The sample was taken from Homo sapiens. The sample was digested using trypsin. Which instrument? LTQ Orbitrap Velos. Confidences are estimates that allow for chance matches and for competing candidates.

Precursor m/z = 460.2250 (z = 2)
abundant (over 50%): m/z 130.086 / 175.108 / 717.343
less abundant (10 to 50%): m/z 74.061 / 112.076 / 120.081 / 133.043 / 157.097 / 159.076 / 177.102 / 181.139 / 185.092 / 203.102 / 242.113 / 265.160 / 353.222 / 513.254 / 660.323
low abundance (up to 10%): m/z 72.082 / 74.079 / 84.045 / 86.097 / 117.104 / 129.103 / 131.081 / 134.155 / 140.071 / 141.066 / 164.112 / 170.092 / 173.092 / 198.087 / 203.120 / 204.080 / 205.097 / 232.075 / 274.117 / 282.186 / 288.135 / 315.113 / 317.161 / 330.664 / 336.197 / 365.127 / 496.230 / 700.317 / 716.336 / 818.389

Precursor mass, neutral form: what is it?
Multiplying (m/z − 1.00728) by 2 gives a neutral mass of 918.435 Da.

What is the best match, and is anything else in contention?
TTGFC[+57.0215]ATR[+6.0201] [very strong]

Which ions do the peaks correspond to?
717.343 [y(6)], 175.108 [a(2)], 513.254 [y(4)], 74.061 [a(1)], 120.081 [imm(F)], 181.139 [y(1)], 353.222 [y(3)], 133.043 [imm(C(cam))], 203.102 [b(2)], 185.092 [b(2)-H2O], 177.102 [internal GF-CO], 660.323 [y(5)], 159.076 [internal TG], 242.113 [b(3)-H2O], 265.160 [y(2)-NH3], 232.075 [internal C[+57.0215]A], 282.186 [y(2)], 141.066 [internal TG-H2O], 365.127 [internal GFC[+57.0215]], 818.389 [y(7)], 496.230 [y(4)-NH3], 205.097 [internal GF], 131.081 [internal TG-CO], 164.112 [y(1)-NH3], 336.197 [y(3)-NH3], 204.080 [internal C[+57.0215]A-CO], 700.317 [y(6)-NH3], 173.092 [internal AT], 330.664 [y(5)++]

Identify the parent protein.
Collagen alpha-1(V) chain (COL5A1, P20908), residues 58 to 65.